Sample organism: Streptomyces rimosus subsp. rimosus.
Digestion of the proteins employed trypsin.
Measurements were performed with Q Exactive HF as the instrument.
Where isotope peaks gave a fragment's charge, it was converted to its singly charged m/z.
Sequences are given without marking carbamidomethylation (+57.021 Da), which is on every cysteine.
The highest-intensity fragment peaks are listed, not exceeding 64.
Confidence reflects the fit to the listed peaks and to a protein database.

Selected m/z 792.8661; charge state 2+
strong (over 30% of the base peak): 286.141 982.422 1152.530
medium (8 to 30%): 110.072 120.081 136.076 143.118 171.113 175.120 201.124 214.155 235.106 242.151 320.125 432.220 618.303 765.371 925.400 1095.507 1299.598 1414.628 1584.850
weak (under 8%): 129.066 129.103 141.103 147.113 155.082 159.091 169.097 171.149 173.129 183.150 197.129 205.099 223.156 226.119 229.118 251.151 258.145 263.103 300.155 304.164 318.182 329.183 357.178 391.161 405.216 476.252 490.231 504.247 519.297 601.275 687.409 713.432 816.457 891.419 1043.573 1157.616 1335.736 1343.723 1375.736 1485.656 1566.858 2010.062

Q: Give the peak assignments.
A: y1 +R at 175.12 | y2 +E at 304.16 | y4 +GA at 432.22 | y5 +W at 618.30 | y6 +F at 765.37 | y7 +C at 925.40 | y8 +G at 982.42 | y9 +L at 1095.51 | y10 +G at 1152.53 | y11 +F at 1299.60 | y12 +D at 1414.63 | y13 +A at 1485.66 | b2 +VA at 171.11 | b3 +D at 286.14 | b5 +FG at 490.23 | y5-NH3 at 601.28 | a2 at 143.12 | a3 at 258.15 | GA internal at 129.07 | FG internal at 205.10 | DF-CO internal at 235.11 | DF internal at 263.10 | FGL internal at 318.18 | DFG internal at 320.13 | ADFG internal at 391.16 | imm. F at 120.08 | imm. W at 159.09

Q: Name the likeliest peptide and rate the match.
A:
#1 VADFGLGCFWGAER	99%

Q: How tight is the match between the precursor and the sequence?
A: The theoretical m/z is 792.8668, which gives an error of -0.9 ppm.

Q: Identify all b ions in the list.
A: b2, b3 and b5.

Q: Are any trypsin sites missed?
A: No.

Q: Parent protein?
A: Peptide methionine sulfoxide reductase MsrA (msrA, A0ABY3Z4I6), residues 48 to 61.